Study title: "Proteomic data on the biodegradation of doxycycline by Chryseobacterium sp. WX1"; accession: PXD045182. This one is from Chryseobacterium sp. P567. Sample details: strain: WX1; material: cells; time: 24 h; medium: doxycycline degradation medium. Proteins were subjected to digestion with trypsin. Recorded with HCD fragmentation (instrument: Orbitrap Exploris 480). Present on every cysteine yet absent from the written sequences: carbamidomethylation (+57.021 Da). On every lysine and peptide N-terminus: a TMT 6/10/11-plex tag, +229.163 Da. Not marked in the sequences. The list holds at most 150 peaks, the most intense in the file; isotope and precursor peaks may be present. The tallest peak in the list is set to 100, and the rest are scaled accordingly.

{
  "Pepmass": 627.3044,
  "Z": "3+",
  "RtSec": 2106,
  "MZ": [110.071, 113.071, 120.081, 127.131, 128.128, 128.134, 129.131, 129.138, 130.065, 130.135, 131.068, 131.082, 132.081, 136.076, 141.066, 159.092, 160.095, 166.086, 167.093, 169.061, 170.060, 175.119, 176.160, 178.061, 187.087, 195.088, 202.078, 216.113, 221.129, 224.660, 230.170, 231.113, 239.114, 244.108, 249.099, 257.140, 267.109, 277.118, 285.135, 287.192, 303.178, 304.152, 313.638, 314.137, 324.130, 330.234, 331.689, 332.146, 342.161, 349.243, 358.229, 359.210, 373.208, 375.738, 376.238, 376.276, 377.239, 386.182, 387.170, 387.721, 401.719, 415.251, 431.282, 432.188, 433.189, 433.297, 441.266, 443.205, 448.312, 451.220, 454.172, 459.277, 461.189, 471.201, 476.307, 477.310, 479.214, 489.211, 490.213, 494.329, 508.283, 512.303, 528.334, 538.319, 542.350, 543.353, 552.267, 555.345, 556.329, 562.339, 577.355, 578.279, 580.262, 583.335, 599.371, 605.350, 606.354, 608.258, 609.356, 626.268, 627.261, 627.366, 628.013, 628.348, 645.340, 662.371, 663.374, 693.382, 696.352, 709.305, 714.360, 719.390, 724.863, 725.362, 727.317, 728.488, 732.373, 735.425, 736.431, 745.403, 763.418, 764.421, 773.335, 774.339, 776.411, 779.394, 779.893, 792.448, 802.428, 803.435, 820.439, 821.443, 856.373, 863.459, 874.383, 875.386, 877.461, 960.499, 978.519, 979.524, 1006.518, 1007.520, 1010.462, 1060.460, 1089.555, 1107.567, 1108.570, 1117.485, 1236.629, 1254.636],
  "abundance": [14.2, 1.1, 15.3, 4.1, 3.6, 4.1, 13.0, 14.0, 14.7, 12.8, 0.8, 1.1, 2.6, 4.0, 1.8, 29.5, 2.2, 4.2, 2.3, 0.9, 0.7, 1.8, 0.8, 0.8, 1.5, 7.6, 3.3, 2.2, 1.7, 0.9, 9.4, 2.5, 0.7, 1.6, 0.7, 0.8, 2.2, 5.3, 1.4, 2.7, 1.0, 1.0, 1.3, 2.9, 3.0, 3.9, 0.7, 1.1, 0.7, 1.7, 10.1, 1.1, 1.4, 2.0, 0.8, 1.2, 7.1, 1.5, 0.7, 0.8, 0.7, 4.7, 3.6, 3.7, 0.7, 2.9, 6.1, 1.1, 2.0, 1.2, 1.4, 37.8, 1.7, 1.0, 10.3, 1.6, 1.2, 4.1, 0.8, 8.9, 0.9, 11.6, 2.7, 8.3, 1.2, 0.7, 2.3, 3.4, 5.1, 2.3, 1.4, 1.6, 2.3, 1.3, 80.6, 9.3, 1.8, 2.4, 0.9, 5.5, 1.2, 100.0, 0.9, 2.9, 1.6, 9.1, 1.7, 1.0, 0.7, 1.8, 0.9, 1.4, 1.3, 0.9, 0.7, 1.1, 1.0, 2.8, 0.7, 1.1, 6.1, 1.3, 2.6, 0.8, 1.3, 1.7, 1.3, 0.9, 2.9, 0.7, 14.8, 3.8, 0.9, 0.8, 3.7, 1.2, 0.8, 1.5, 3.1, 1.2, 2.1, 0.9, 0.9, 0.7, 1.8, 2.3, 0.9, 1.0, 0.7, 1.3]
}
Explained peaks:
110.071	imm(H)
120.081	imm(F)
127.131	reporter
128.128	reporter
128.134	reporter
129.131	reporter
129.138	reporter
130.135	reporter
159.092	imm(W)
160.095	imm(W) isotope
166.086	y1
230.170	tag ion
277.118	y2-H2O
313.638	y5++
324.130	int GHE
332.146	int HGH
349.243	a1
377.239	b1
386.182	int TFH
387.170	y6++
432.188	y3
433.189	y3 isotope
443.205	int TFHG
448.312	a2
461.189	int HGHE
471.201	y4-H2O
476.307	b2
477.310	b2 isotope
479.214	int FHGH
489.211	y4
490.213	y4 isotope
577.355	a3
605.350	b3
606.354	b3 isotope
608.258	y5-H2O
662.371	b4
663.374	b4 isotope
696.352	b10++
724.863	b11++
725.362	b11++ isotope
735.425	a5
736.431	a5 isotope
745.403	b5-H2O
763.418	b5
764.421	b5 isotope
773.335	y6
774.339	y6 isotope
792.448	a6
802.428	b6-H2O
803.435	b6-H2O isotope
820.439	b6
821.443	b6 isotope
856.373	y7-H2O
874.383	y7
875.386	y7 isotope
978.519	a7
979.524	a7 isotope
1006.518	b7
1007.520	b7 isotope
1060.460	y8
1089.555	b8-H2O
1107.567	b8
1108.570	b8 isotope
1117.485	y9
1236.629	b9-H2O
1254.636	b9
ID: FVEGTGWTFHGHEF
Confidence: 99%
Close rivals: none found
PTMs: only the fixed ones
Error: +1.1 ppm
Matched intensity: 39%
Observed mass: 1878.891 Da